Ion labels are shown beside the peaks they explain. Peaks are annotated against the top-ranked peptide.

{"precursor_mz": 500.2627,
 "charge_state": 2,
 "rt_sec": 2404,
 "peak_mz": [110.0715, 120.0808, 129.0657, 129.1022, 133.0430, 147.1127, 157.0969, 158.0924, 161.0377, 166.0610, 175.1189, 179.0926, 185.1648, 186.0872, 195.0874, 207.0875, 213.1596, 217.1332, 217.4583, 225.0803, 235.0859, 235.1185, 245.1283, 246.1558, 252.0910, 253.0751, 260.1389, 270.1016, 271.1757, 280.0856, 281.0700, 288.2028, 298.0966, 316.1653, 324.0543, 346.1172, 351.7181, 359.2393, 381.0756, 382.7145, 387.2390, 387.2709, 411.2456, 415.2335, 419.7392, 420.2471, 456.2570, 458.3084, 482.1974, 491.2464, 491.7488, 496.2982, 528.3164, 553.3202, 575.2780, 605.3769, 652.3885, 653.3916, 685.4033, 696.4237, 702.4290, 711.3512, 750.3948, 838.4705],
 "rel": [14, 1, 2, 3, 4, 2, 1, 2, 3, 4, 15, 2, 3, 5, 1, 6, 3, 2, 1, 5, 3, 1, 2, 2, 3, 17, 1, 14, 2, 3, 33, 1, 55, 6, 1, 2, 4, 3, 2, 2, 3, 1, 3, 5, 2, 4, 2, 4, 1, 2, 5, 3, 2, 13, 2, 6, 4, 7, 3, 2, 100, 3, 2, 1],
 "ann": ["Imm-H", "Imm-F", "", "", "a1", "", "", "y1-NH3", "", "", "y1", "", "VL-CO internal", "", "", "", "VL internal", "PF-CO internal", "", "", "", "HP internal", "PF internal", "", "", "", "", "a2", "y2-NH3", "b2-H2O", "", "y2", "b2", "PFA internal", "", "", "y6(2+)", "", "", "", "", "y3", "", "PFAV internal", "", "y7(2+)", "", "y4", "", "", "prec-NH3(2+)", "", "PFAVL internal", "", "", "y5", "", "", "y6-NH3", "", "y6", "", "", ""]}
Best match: C(+57.02)HPFAVLR, 99%
Mods: carbamidomethylation on C1 | Theoretical neutral mass: 998.5120 Da | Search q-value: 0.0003 | Organism: Phaffia rhodozyma | Observed mass: 998.511 Da | Order not fixed by the main ion series: none

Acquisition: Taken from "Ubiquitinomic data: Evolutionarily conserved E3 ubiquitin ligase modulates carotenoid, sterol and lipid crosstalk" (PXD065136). The analysed material came from Phaffia rhodozyma. Proteolysis: trypsin. Which instrument and fragmentation? Q Exactive HF-X and HCD.